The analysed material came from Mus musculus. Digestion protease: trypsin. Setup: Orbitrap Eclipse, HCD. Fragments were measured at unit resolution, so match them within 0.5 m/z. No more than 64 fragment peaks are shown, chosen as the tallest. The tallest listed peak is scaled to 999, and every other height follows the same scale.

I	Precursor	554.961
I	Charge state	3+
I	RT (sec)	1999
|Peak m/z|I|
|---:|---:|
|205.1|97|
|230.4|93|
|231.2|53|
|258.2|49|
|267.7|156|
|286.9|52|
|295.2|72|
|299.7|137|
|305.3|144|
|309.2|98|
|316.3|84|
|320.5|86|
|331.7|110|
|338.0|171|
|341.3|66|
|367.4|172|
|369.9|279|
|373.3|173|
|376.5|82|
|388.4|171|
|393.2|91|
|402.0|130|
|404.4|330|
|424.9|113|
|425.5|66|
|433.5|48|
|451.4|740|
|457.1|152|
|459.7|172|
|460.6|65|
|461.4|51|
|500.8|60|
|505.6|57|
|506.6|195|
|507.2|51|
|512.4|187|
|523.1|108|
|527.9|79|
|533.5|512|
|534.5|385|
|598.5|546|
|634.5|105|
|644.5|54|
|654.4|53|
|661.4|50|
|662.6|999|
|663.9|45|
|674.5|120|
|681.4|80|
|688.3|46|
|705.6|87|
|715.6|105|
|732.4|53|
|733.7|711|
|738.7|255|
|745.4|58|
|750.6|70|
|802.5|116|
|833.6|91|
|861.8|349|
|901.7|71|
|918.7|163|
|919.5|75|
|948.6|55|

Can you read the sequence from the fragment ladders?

Precursor: m/z 554.961; charge: 3+; neutral mass: 1661.861 Da.

y series, read from the C-terminus, beginning at water plus a proton (19.018):
y1 451.4: +432.4 = K(+304.21)
y2 598.5: +147.1 = possibly F, or M(+15.99)
y3 745.4: +146.9 = possibly F, or M(+15.99)
y4 802.5: +57.1 = G
Difference between MH+ and the last y ion: 860.4 = an unread stretch

b series, reading in from the N-terminus, initial value a proton (1.007):
b1 404.4: +403.4 = V with the terminal +304.21
b3 662.6: +258.2 = possibly E + E
b4 733.7: +71.1 = A
b6 918.7: +185.0 = a gap consistent with A + N, or G + Q
The last b ion falls 726.2 short of MH+ minus water, which corresponds to an unread stretch

b 733.7 plus y 802.5 differs from the neutral mass plus two protons by 127.7 = Q

Partial sequence: (tmtpro)-V[258.2]AQG[146.9][147.1]K(tmtpro).

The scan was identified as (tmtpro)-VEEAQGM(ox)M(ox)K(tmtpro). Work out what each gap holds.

EE weighs 258.085, for the gap of 258.2.
M(ox) weighs 147.035, for the gap of 146.9.
M(ox) weighs 147.035, for the gap of 147.1.
Calculated mass 1661.861 Da; observed 1661.861 Da.

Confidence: near certain, 99%
Annotated peaks:
367.4	b4²⁺
376.5	a1
402.0	y4²⁺
404.4	b1
433.5	y1-H2O
451.4	y1
533.5	b2 or b7²⁺
598.5	y2
634.5	a3
644.5	b3-H2O
662.6	b3
715.6	b4-H2O
733.7	b4
745.4	y3
802.5	y4
918.7	b6
919.5	b6 iso1